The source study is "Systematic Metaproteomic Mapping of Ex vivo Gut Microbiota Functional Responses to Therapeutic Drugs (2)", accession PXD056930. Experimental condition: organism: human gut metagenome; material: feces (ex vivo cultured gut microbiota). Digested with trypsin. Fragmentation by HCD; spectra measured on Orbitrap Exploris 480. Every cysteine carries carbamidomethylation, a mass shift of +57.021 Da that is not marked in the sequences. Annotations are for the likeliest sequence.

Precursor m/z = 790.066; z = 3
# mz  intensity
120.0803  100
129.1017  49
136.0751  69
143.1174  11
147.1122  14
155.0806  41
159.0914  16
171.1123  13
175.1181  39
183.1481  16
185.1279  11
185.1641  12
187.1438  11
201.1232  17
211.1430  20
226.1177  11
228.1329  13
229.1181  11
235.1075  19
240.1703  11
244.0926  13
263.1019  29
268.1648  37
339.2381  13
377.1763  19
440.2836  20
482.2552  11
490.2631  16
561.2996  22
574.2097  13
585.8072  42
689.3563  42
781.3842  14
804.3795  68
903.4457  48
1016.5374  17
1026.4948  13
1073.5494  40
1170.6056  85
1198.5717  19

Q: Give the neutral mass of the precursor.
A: First m/z − 1.00728, then × 3: 2367.176 Da.

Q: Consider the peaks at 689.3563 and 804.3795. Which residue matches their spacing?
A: gap=115.0232; residue=aspartate (D); residue mass=115.0269

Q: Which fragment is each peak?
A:
175.1181 → y1+ +R
377.1763 → y3+ +SD
490.2631 → y4+ +L
561.2996 → y5+ +A
689.3563 → y6+ +Q
804.3795 → y7+ +D
903.4457 → y8+ +V
1016.5374 → y9+ +L
1073.5494 → y10+ +G
1170.6056 → y11+ +P
585.8072 → y11++
263.1019 → b2+ +FD
1026.4948 → b8+
1198.5717 → b10+ +TA
235.1075 → a2+
143.1174 → int. GL-CO
155.0806 → int. PG
171.1123 → int. GL
183.1481 → int. PL-CO
185.1279 → int. AL
201.1232 → int. LS
211.1430 → int. PL
226.1177 → int. APG
244.0926 → int. DQ
268.1648 → int. PGL
339.2381 → int. KPL
482.2552 → int. PGLVD
120.0803 → immonium F
136.0751 → immonium Y

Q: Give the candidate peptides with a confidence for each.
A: FDFDKPLYTAPGLVDQALSDR - very strong

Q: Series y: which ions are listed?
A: y1, y3, y4, y5, y6, y7, y8, y9, y10 and y11.